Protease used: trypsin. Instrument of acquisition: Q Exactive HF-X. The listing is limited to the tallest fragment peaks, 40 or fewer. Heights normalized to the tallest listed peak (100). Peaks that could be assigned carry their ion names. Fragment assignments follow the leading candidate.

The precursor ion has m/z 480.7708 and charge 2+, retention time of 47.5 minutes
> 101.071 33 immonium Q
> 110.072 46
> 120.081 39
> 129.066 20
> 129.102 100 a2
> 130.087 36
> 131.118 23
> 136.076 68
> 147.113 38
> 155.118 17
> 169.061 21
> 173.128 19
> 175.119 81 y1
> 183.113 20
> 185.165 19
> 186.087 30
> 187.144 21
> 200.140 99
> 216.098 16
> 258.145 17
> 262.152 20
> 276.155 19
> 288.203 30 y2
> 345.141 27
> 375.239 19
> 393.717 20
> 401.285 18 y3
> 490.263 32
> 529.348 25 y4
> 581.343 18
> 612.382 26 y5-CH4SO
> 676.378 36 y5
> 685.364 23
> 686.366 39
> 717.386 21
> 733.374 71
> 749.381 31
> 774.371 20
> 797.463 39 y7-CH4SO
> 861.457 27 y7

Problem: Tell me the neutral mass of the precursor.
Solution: Neutral mass: 959.527 Da; formula: (m/z − 1.00728) × 2.

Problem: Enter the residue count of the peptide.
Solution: 8 residues in total.

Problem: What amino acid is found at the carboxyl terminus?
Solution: R (arginine).

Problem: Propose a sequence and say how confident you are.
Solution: VGQM[Oxidation]QLLR
ID confidence: 99%

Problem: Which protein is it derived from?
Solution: WASH complex subunit strumpellin (DPMN_091660, A0A9D4L0X5, Dreissena polymorpha), residues 536 to 543.

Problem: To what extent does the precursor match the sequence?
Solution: We calculate m/z 480.7684, so the error is +5.0 ppm.

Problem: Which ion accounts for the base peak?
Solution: m/z 129.102 corresponds to a2, i.e. the first 2 residues (VG), charge 1+, minus CO.

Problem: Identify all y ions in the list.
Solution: y1, y2, y3, y4, y5 and y7.